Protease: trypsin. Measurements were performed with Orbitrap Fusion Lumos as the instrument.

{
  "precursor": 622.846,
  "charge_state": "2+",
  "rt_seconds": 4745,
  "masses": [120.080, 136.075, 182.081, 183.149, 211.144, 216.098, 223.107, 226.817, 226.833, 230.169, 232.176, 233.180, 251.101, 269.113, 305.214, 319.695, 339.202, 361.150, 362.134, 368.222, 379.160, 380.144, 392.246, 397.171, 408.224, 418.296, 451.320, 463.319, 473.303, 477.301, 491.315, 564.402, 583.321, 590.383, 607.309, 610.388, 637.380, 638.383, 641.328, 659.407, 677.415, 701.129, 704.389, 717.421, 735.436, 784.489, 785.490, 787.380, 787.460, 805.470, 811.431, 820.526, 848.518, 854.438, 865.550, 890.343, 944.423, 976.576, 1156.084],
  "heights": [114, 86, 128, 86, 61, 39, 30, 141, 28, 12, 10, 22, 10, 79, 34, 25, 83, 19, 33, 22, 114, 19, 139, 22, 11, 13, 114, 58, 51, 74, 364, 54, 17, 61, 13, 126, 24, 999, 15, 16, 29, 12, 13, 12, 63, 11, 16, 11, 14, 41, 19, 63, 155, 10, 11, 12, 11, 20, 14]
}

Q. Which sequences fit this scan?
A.
- (tmtpro)-SVFPIQSY [99%]

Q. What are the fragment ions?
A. {"b3": 638.38, "b2": 491.32, "b5": 848.52, "b1": 392.25, "y1": 182.08, "a3": 610.39, "F immonium": 120.08, "y3-H2O": 379.16, "PI-CO internal": 183.15, "Y immonium": 136.08, "PIQ internal": 339.20, "y2": 269.11, "a5": 820.53, "b4": 735.44, "PI internal": 211.14, "a2": 463.32, "b2-H2O": 473.30, "QS internal": 216.10, "whole tag": 305.21, "y3": 397.17, "b6": 976.58, "y3-NH3": 380.14, "y5": 607.31, "b4-H2O": 717.42, "y2-H2O": 251.10}

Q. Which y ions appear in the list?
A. y1, y2, y3 and y5.

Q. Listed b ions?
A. b1, b2, b3, b4, b5 and b6.